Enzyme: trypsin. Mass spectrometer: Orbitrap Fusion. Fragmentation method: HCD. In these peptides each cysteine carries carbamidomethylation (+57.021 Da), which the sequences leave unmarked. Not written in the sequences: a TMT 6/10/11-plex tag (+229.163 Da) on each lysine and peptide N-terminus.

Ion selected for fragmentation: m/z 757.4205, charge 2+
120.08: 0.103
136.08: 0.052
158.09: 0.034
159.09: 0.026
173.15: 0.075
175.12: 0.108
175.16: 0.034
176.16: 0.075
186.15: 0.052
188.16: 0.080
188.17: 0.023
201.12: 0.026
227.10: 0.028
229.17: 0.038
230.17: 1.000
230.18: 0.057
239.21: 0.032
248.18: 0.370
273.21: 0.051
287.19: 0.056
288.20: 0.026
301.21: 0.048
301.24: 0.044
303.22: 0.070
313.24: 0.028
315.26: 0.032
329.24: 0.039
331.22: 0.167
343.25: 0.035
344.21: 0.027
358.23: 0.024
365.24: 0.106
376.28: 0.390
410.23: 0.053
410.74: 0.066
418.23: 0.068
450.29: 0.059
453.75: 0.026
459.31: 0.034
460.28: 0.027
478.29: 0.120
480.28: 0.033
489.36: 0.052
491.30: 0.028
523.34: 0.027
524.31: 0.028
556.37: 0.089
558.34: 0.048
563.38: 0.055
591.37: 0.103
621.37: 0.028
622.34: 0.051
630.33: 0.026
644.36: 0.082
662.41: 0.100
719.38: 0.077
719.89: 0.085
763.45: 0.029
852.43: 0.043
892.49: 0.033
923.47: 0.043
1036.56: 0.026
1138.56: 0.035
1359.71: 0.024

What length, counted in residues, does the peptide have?
9 amino acid residues.

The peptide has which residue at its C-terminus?
Lysine, i.e. K.

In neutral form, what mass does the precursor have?
1512.826 Da, found by subtracting 1.00728 from the m/z and multiplying the difference by 2.

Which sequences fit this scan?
{"TFLATEMDK": "near certain"}

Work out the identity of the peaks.
y1 376.28
y2 491.30
y3 622.34
y5 852.43
y6 923.47
y7 1036.56
b1 331.22
b2 478.29
b3 591.37
b4 662.41
b5 763.45
b6 892.49
b8 1138.56
b2-18 460.28
a1 303.22
a2 450.29
a3 563.38
immonium F 120.08
whole tag 230.17

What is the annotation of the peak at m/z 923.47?
The signal at m/z 923.47 is annotated y6: the last 6 residues (ATEMDK), charge 1+.